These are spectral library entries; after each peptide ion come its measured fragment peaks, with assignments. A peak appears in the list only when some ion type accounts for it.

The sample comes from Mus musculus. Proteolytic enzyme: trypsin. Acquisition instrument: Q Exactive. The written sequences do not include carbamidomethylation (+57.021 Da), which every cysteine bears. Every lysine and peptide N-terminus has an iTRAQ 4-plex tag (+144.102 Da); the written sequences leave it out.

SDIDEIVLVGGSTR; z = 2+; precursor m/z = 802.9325
#1 145.109 [13] tag ion
#2 158.093 [7] y1-NH3
#3 175.119 [22] y1
#4 204.145 [8] a1
#5 213.160 [8] int IV
#6 232.141 [12] b1
#7 245.077 [6] int DE
#8 259.140 [7] y2-NH3
#9 346.169 [6] y3-NH3
#10 347.168 [100] b2
#11 358.161 [11] int IDE
#12 432.257 [10] a3
#13 457.229 [9] int DEIV
#14 460.215 [10] y5-NH3
#15 460.253 [18] b3
#16 477.242 [22] y5
#17 575.280 [61] b4
#18 576.309 [14] y6
#19 676.328 [9] a5
#20 689.395 [28] y7
#21 704.323 [55] b5
#22 788.463 [35] y8
#23 817.407 [25] b6
#24 901.547 [23] y9
#25 916.476 [12] b7
#26 1012.578 [7] y10-H2O
#27 1030.589 [39] y10
#28 1145.616 [30] y11
#29 1258.700 [16] y12
#30 1373.728 [9] y13
ID confidence: 99%

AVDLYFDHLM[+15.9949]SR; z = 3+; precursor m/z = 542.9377
#1 110.071 [68] imm(H)
#2 120.081 [86] imm(F)
#3 136.076 [100] imm(Y)
#4 145.108 [50] tag ion
#5 175.119 [59] y1
#6 216.146 [17] b1
#7 345.188 [28] y3-CH4SO
#8 402.247 [16] a3
#9 430.242 [79] b3
#10 458.274 [40] y4-CH4SO
#11 521.607 [16] precursor-CH4SO 3+
#12 522.270 [18] y4
#13 595.331 [26] y5-CH4SO
#14 706.386 [16] b5
#15 710.358 [22] y6-CH4SO
#16 968.489 [15] b7
ID confidence: 99%

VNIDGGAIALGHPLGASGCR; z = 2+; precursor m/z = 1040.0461
#1 110.071 [20] imm(H)
#2 145.108 [43] tag ion
#3 175.119 [18] y1
#4 216.182 [17] a1
#5 235.118 [8] int HP
#6 244.177 [34] b1
#7 268.165 [11] int PLG
#8 308.173 [10] int LGH
#9 318.123 [9] y2-NH3
#10 339.202 [10] int PLGA
#11 358.220 [77] b2
#12 392.172 [8] y3
#13 443.310 [38] a3
#14 471.304 [27] b3
#15 479.204 [11] y4
#16 550.239 [10] y5
#17 586.332 [62] b4
#18 590.237 [11] y6-NH3
#19 607.262 [23] y6
#20 643.354 [12] b5
#21 700.376 [54] b6
#22 720.344 [9] y7
#23 743.416 [16] a7
#24 771.412 [65] b7
#25 800.372 [22] y8-NH3
#26 817.398 [100] y8
#27 884.494 [26] b8
#28 954.459 [18] y9
#29 955.537 [12] b9
#30 1011.479 [39] y10
#31 1124.563 [21] y11
#32 1195.601 [39] y12
#33 1308.684 [11] y13
#34 1493.762 [44] y16
#35 1608.789 [16] y17
ID confidence: 99%

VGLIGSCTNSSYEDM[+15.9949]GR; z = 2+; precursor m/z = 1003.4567
#1 145.108 [25] tag ion
#2 158.093 [8] y1-NH3
#3 175.119 [34] y1
#4 216.182 [13] a1
#5 232.140 [21] y2
#6 244.178 [14] b1
#7 301.200 [31] b2
#8 315.177 [61] y3-CH4SO
#9 379.176 [13] y3
#10 386.288 [93] a3
#11 414.283 [100] b3
#12 430.204 [11] y4-CH4SO
#13 499.373 [8] a4
#14 527.367 [24] b4
#15 584.389 [9] b5
#16 671.421 [9] b6
#17 1358.521 [13] y12-CH4SO
#18 1415.545 [24] y13-CH4SO
#19 1528.637 [9] y14-CH4SO
#20 1698.731 [7] y16-CH4SO
#21 1699.731 [9] y16-CH4SO isotope
ID confidence: 99%